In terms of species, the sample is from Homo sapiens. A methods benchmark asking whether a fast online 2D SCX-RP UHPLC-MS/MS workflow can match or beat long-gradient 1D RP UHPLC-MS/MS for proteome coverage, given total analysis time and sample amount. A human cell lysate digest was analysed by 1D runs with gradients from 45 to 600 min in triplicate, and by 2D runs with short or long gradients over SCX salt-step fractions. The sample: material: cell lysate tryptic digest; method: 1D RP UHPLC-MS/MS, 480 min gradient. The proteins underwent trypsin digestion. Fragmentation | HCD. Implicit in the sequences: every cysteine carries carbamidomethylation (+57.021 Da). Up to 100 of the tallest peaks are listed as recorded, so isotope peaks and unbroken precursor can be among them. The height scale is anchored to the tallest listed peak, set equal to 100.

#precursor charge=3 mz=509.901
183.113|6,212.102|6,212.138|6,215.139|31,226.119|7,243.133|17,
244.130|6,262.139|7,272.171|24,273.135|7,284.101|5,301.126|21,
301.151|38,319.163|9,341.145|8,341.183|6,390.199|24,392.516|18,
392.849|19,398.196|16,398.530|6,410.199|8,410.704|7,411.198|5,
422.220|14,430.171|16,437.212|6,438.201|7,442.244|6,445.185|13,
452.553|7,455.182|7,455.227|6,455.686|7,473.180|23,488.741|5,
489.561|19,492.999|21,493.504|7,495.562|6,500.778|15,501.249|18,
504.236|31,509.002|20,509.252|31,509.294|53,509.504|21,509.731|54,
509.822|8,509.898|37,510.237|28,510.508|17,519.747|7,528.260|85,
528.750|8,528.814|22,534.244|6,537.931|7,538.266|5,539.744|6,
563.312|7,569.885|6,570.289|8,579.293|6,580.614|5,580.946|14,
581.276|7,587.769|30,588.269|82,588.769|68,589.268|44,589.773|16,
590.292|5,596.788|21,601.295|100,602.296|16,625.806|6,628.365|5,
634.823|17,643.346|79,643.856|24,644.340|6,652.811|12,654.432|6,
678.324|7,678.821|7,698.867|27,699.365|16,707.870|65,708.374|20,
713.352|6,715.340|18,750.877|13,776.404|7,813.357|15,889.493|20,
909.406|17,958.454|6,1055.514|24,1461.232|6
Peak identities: 262.139 y2 +DK; 319.163 y3 +G; 390.199 y4 +A; 504.236 y5 +N; 601.295 y6 +P; 301.151 y6++; 715.340 y7 +N; 422.220 y8++ +K; 958.454 y9 +D; 1055.514 y10 +P; 528.260 y10++; 596.788 y11++ +H; 398.196 y11+++; 678.324 y12++ +Y; 452.553 y12+++; 473.180 b3 +[Carbamyl]-EYH; 813.357 b6 +PDK; 244.130 y2-H2O; 519.747 y10-NH3++; 588.269 y11-NH3++; 455.686 b7-NH3++; 445.185 a3; 509.898 precursor+++; 341.183 internal PDK; 455.227 internal PDKN; 398.530 y11+++ 13C; 510.237 precursor+++ 13C; 588.769 y11-NH3++ 13C; 589.268 y11-NH3++ 13C2; 589.773 y11-NH3++ 13C3; 602.296 y6 13C; 678.821 y12++ 13C
Match: [Carbamyl]-EYHPDKNPNAGDK (almost certain)
Formula: C64H94N20O24
Bond coverage: 11 of 12
Protein match: DnaJ homolog subfamily A member 2 (DNAJA2, O60884)
Location: 34-46
Protein's organism: Homo sapiens